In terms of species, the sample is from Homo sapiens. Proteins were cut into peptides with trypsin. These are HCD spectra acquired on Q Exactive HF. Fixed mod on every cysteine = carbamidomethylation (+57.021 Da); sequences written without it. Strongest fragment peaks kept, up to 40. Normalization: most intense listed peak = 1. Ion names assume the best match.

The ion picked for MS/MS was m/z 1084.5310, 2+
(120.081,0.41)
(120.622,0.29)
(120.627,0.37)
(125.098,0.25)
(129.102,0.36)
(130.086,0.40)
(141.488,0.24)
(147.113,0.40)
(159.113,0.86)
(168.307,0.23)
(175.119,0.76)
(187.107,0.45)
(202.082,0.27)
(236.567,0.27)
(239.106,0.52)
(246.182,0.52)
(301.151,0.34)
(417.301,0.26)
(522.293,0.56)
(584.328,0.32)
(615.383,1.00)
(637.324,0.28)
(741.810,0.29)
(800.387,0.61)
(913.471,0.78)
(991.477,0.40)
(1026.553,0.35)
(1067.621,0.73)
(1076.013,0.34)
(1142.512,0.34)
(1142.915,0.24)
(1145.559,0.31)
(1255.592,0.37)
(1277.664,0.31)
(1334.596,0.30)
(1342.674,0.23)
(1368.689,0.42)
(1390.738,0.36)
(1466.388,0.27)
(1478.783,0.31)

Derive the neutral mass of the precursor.
A neutral mass of 2167.047 Da follows from (m/z − 1.00728) × 2.

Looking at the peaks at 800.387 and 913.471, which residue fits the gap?
Gap 113.084: leucine or isoleucine (L/I), residue mass 113.084.

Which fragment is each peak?
- 147.113: y1
- 246.182: y2
- 522.293: y4
- 637.324: y5
- 800.387: y6
- 913.471: y7
- 1026.553: y8
- 1277.664: y10
- 1390.738: y11
- 991.477: y17²⁺
- 187.107: b2
- 301.151: b3
- 1142.512: b11
- 1255.592: b12
- 1368.689: b13
- 129.102: y1-H2O
- 130.086: y1-NH3
- 159.113: a2
- 1076.013: precursor-NH3²⁺
- 202.082: int NS
- 120.081: immonium F

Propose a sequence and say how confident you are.
SVNSSSESLNHLLYDEFVK - 99%

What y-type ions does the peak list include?
y1, y2, y4, y5, y6, y7, y8, y10, y11 and y17.

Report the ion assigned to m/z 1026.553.
m/z 1026.553 corresponds to y8, i.e. the last 8 residues (LLYDEFVK), charge 1+.